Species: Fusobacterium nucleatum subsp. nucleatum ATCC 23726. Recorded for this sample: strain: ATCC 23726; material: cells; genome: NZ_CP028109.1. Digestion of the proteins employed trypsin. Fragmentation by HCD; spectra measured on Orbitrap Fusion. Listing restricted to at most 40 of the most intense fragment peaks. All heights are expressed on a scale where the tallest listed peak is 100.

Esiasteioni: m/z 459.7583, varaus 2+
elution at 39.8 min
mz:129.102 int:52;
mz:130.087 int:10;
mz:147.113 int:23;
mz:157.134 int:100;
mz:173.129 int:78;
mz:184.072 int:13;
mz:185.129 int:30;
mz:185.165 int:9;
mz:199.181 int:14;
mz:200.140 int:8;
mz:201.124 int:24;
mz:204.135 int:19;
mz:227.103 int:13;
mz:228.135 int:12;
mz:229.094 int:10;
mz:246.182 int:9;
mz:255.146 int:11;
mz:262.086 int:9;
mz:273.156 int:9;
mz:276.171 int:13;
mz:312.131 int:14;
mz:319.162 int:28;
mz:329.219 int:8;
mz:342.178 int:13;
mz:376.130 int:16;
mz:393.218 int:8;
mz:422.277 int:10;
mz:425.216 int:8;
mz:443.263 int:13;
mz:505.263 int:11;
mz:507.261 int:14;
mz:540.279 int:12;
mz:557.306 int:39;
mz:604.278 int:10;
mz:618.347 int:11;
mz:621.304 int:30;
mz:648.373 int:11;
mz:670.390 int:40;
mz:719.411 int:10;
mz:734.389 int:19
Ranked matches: {"ALINNM[Oxidation]VK": "99%"}
Modified residues: oxidation on M6
Elemental formula: C39H71N11O12S
Calculated monoisotopic mass: 917.5004 Da
Error: +1.7 ppm
Intensity explained: 55%
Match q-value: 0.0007
Order not shown by the fragments: A1-L2
Labelled peaks: 129.10 -> y1-H2O | 130.09 -> y1-NH3 | 147.11 -> y1 | 157.13 -> a2 | 185.13 -> b2 | 246.18 -> y2 | 329.22 -> y3-CH4SO | 342.18 -> internal INN | 376.13 -> internal NNM[Oxidation] | 393.22 -> y3 | 443.26 -> y4-CH4SO | 507.26 -> y4 | 557.31 -> y5-CH4SO | 604.28 -> y5-NH3 | 621.30 -> y5 | 670.39 -> y6-CH4SO | 734.39 -> y6